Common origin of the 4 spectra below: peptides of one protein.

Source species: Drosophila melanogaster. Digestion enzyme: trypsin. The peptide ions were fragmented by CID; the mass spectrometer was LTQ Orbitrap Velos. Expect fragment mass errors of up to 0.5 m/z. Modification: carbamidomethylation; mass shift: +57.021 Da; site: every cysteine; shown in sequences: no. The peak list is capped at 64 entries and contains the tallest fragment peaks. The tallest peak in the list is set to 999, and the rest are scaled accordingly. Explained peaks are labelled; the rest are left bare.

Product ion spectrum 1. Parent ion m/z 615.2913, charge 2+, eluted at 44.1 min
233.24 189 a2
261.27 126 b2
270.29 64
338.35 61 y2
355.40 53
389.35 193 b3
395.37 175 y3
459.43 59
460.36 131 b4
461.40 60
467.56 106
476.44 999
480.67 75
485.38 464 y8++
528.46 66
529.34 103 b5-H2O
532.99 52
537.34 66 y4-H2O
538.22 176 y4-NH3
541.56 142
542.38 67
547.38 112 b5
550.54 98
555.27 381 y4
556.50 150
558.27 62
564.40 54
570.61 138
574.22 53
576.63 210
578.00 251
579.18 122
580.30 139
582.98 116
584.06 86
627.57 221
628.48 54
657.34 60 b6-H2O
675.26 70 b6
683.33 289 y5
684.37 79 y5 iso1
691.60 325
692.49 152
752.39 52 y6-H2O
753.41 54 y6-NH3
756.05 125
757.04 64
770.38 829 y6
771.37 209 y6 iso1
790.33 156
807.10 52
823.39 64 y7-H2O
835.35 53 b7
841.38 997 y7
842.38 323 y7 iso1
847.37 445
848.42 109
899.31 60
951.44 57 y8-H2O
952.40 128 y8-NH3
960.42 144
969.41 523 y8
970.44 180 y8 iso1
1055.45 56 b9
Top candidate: FLQASQCGYR
Match probability: 99%

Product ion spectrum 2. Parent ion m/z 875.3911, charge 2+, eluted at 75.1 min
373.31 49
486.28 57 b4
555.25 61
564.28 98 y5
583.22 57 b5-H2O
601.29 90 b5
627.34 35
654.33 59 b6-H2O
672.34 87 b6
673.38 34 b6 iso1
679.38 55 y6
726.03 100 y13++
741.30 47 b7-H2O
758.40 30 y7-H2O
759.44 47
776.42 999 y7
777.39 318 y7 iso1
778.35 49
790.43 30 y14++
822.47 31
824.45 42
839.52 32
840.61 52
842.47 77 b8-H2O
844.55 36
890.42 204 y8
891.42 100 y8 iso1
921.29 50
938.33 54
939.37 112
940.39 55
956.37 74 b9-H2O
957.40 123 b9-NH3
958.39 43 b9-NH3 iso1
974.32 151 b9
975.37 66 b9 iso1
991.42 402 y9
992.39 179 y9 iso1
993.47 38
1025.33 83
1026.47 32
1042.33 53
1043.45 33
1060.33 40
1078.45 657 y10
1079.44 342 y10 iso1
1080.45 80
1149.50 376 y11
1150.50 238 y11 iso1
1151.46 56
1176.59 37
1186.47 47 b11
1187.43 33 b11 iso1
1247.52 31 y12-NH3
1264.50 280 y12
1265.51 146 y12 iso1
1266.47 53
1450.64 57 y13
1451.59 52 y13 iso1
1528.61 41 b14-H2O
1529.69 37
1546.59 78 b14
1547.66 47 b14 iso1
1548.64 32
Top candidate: LGEWDASTNPDCTVGK
Match probability: 99%

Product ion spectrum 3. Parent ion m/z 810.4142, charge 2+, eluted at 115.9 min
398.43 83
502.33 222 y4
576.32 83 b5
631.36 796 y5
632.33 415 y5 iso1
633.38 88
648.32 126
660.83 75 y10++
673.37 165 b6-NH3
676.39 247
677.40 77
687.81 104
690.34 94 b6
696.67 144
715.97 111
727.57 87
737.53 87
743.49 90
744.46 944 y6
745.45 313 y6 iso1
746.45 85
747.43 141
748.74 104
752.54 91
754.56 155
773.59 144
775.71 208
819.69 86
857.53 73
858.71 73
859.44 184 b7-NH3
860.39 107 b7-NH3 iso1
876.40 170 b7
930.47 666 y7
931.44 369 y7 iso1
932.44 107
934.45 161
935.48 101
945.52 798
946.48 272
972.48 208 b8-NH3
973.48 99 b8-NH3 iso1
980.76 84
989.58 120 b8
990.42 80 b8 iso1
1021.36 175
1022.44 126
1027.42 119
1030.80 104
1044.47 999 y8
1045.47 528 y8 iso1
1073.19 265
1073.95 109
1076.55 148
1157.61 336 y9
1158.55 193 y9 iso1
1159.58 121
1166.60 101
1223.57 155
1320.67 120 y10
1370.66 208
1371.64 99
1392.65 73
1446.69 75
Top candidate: VEAYLNWIENNVR
Match probability: 99%

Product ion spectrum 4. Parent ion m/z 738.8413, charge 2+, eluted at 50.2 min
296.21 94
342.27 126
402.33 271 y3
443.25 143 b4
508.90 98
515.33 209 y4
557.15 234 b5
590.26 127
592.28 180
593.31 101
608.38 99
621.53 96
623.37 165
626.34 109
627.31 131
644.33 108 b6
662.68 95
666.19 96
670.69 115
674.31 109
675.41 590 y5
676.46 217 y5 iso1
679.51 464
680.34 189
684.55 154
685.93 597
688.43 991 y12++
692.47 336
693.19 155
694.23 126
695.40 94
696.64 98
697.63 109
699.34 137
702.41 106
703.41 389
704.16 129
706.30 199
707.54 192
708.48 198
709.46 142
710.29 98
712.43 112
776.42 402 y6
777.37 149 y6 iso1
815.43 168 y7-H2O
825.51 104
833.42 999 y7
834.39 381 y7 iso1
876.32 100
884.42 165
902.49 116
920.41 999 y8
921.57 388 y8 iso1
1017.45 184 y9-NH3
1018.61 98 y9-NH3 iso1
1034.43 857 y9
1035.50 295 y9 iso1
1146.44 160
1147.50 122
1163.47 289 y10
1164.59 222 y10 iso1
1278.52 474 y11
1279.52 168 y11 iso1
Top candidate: TPDENSGTCINLR
Match probability: 99%

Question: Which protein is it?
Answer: Melanization protease 1 (MP1, A0A126GUP6).

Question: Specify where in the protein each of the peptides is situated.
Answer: TPDENSGTCINLR (31-43), FLQASQCGYR (64-73), LGEWDASTNPDCTVGK (199-214), VEAYLNWIENNVR (387-399).

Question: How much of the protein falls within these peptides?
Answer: They account for 52 of the protein's 400 residues (13%).